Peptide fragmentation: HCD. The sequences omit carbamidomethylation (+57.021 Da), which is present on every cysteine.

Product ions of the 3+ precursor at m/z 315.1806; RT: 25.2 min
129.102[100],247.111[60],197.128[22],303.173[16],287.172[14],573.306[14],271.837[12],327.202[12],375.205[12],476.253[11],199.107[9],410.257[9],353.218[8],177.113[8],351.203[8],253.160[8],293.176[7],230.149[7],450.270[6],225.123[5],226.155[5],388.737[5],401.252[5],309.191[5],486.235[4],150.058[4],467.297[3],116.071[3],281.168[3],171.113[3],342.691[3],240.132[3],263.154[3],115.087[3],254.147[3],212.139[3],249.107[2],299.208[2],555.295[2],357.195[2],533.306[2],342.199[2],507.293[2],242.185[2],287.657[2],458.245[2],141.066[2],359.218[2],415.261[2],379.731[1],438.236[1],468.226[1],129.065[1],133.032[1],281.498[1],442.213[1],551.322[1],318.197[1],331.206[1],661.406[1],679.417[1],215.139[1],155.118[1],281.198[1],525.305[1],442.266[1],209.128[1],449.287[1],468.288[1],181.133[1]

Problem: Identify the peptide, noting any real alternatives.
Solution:
- ELKPTKPM (prob. 99%)

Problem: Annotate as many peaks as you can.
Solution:
mz,ion
150.058,y1+
177.113,b3-H2O++
215.139,a2+
225.123,b2-H2O+
247.111,y2+
309.191,int. KPT-H2O
327.202,int. KPT
342.199,y6-H2O++
342.691,y6-NH3++
351.203,y6++
353.218,b3-H2O+
357.195,y3-H2O+
375.205,y3+
388.737,b7-H2O++
450.270,b4-H2O+
458.245,y4-H2O+
476.253,y4+
551.322,b5-H2O+
555.295,y5-H2O+
573.306,y5+
679.417,b6-H2O+

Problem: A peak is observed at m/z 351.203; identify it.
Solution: That peak, m/z 351.203, is y6++: the last 6 residues (KPTKPM), charge 2+.

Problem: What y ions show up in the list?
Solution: y1, y2, y3, y4, y5 and y6.

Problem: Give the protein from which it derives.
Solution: Phosphoglycerate mutase 2 (PGAM2, P15259), residues 223 to 230.

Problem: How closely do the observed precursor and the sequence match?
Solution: Theoretical m/z 315.1809; mass error -0.9 ppm.